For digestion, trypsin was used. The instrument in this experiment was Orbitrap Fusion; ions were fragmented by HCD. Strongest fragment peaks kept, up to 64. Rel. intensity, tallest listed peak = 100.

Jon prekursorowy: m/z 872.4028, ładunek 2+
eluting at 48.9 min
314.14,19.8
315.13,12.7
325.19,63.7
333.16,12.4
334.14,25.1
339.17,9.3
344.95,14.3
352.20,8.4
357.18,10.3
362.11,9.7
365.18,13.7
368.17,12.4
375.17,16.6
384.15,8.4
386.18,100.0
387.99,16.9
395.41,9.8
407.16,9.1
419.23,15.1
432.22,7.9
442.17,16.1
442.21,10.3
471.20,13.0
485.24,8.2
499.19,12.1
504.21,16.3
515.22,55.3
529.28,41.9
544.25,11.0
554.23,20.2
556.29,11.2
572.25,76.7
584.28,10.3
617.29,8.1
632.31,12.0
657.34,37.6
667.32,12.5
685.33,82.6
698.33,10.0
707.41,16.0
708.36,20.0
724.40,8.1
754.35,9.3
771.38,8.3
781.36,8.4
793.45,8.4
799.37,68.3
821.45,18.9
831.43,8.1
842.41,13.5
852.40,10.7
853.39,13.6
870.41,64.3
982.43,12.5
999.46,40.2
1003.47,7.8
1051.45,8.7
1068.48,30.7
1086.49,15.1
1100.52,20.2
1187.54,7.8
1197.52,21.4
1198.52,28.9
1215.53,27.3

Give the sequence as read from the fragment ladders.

For precursor m/z 872.4028 and charge 2+: neutral mass 1742.791 Da.

For the y series, read from the C-terminus and start from water plus a proton (19.018):
y? 333.16: +314.14 = tentatively Q + W, order unknown
y? 432.22: +99.06 = V
y? 529.28: +97.06 = P
From the last y ion to the intact peptide (MH+): 1214.52 = a stretch of undetermined residues

Beginning at a proton (1.007), read the b ions from the N-terminus:
b? 386.18: +385.17 = a stretch of undetermined residues
b? 515.22: +129.04 = E
b? 572.25: +57.03 = G
b? 685.33: +113.08 = L/I
b? 799.37: +114.04 = N
b? 870.41: +71.04 = A
b? 999.46: +129.05 = E
b? 1086.49: +87.03 = S
b? 1215.53: +129.04 = E

From these steps alone: {385.17}EGLNAESEPV{314.14}. Leu and Ile weigh the same, so both are written L.

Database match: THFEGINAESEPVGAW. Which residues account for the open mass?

Gap 385.17 -> THF (385.175)
Gap 314.14 -> GAW (314.138)
Calculated mass 1742.790 Da; observed 1742.791 Da.

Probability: 0.99
Explained peaks: y3 at 333.16, y4 at 432.22, y5 at 529.28, b3 at 386.18, b4 at 515.22, b5 at 572.25, b6 at 685.33, b7 at 799.37, b8 at 870.41, b9 at 999.46, b10 at 1086.49, b11 at 1215.53, b3-18 at 368.17, b5-18 at 554.23, b6-18 at 667.32, b7-18 at 781.36, b8-18 at 852.40, b9-17 at 982.43, b10-18 at 1068.48, b11-18 at 1197.52, a5 at 544.25, a6 at 657.34, a7 at 771.38, a8 at 842.41, a11 at 1187.54, internal SEP at 314.14, internal NAE at 315.13, internal PVGA at 325.19, internal FEG at 334.14, internal HFEG at 471.20, b11-18 iso1 at 1198.52